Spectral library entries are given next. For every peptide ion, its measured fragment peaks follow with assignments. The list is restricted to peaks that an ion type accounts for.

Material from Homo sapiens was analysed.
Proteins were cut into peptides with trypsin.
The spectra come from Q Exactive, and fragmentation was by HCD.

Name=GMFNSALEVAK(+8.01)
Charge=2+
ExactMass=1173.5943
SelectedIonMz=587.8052
MZ;intensity;Ion
120.081;100;immonium F
137.116;14;y1-H2O
155.128;11;y1
161.074;23;a2
189.069;9;b2
226.164;13;y2
325.233;10;y3
401.204;6;internal SALE
454.272;7;y4
567.355;10;y5
638.394;5;y6
725.426;15;y7
822.445;5;y8-NH3
839.467;9;y8
END
Conf.: near certain, 99%

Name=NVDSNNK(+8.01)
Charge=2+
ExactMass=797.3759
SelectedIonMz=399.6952
MZ;intensity;Ion
137.117;37;y1-H2O
155.127;13;y1
175.072;2;internal DS-CO
184.071;3;internal SN-H2O
185.056;3;internal DS-H2O
186.124;100;a2
187.110;6;internal VD-CO
197.092;3;b2-NH3
202.083;5;internal SN
203.066;3;internal DS
214.119;9;b2
215.103;2;internal VD
229.094;3;internal NN
251.160;3;y2-H2O
252.143;9;y2-NH3
269.170;20;y2
299.099;5;internal DSN-H2O
312.121;2;b3-NH3
317.110;4;internal DSN
366.186;5;y3-NH3
383.213;8;y3
431.152;3;internal DSNN
453.219;3;y4-NH3
470.246;24;y4
567.260;6;y5-H2O
568.245;7;y5-NH3
585.273;38;y5
684.341;3;y6
END
Conf.: near certain, 99%

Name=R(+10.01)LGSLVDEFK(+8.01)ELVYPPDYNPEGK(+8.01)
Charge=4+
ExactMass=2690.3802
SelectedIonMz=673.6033
MZ;intensity;Ion
102.056;5;immonium E
120.081;19;immonium F
136.076;100;immonium Y
137.117;29;y1-H2O
155.128;9;y1
185.165;6;internal LV-CO
194.139;4;y2-H2O
212.149;27;y2
213.088;7;internal PD
213.160;4;internal LV
215.139;8;internal EL-CO
227.103;5;internal PE
243.134;12;internal EL
310.139;7;internal PPD
342.202;4;internal ELV
438.245;33;y4
464.220;11;y8^2+
478.314;6;internal K(+8.01)ELV
512.746;55;y9^2+
537.339;7;b5
552.286;6;y5
587.246;13;internal PPDYN
608.413;5;a6
636.409;16;b6
637.849;9;b11-H2O^2+
646.852;15;b11^2+
703.395;13;b12^2+
715.346;12;y6
751.433;21;b7
830.377;7;y7
880.477;20;b8
927.430;49;y8
999.550;9;a9
1024.485;16;y9
1027.545;28;b9
1163.653;7;b10
END
Conf.: near certain, 99%